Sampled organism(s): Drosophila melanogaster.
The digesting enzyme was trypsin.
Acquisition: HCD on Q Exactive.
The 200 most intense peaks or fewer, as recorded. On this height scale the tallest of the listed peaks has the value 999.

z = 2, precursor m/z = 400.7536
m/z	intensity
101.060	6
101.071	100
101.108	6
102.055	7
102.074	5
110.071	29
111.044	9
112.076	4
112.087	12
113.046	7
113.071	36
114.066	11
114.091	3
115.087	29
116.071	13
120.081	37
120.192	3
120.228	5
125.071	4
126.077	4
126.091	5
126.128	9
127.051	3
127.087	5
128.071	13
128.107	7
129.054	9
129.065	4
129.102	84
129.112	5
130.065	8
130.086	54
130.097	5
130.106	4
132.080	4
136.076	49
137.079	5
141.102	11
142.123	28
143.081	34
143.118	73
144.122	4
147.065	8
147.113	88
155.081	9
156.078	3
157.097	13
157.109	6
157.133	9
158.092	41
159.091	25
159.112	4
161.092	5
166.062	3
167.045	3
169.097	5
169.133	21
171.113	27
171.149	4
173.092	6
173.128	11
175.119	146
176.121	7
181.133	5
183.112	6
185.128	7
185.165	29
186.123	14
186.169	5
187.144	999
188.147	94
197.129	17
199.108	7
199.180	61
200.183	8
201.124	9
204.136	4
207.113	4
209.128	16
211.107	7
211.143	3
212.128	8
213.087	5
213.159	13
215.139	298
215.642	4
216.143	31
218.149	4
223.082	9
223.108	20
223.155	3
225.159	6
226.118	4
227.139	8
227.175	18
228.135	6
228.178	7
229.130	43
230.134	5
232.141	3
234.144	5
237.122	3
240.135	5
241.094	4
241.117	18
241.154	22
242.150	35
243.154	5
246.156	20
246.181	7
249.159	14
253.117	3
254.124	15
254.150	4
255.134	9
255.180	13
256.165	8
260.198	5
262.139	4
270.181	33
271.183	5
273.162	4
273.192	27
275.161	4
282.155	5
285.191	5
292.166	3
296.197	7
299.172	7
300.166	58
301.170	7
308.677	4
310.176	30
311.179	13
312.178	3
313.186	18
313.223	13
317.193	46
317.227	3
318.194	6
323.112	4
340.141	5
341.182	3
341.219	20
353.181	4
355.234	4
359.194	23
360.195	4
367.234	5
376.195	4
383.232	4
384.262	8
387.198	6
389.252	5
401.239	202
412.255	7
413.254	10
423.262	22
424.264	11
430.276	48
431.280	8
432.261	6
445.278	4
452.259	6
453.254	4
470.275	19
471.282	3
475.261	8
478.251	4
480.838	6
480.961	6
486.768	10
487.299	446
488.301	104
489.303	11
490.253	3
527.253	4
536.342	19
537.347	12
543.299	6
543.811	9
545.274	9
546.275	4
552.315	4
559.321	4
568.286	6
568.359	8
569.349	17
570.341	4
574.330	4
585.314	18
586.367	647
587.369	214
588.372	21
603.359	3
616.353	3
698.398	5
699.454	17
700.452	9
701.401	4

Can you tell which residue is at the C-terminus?
Residue: arginine (R).

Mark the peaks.
112.087 is imm R-NH3; 115.087 is internal-AA-CO; 129.102 is internal-VG-CO; 129.112 is imm R; 143.081 is internal-AA; 143.118 is internal-GL-CO; 144.122 is internal-GL-CO isotope; 157.097 is internal-VG; 157.109 is y1-H2O; 157.133 is internal-LA-CO; 158.092 is y1-NH3; 171.113 is internal-GL; 175.119 is y1; 176.121 is y1 isotope; 185.128 is internal-LA; 185.165 is internal-LV-CO; 186.169 is internal-LV-CO isotope; 187.144 is a2; 188.147 is a2 isotope; 197.129 is b2-H2O; 213.159 is internal-LV; 215.139 is b2; 216.143 is b2 isotope; 229.130 is y2-NH3; 230.134 is y2-NH3 isotope; 242.150 is internal-GLA; 243.154 is internal-GLA isotope; 246.156 is y2; 256.165 is internal-LAA; 270.181 is internal-LVG; 271.183 is internal-LVG isotope; 296.197 is b3-H2O; 300.166 is y3-NH3; 301.170 is y3-NH3 isotope; 313.186 is internal-GLAA; 317.193 is y3; 318.194 is y3 isotope; 341.219 is internal-VGLA; 413.254 is y4-NH3; 430.276 is y4; 431.280 is y4 isotope; 470.275 is y5-NH3; 471.282 is y5-NH3 isotope; 487.299 is y5; 488.301 is y5 isotope; 489.303 is y5 2nd isotope; 586.367 is y6; 587.369 is y6 isotope; 588.372 is y6 2nd isotope; 699.454 is y7; 700.452 is y7 isotope

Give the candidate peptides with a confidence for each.
TLVGLAAR [99%]

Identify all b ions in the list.
b2.

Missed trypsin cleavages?
Zero.

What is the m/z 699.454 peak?
The signal at m/z 699.454 is annotated y7: the last 7 residues (LVGLAAR), charge 1+.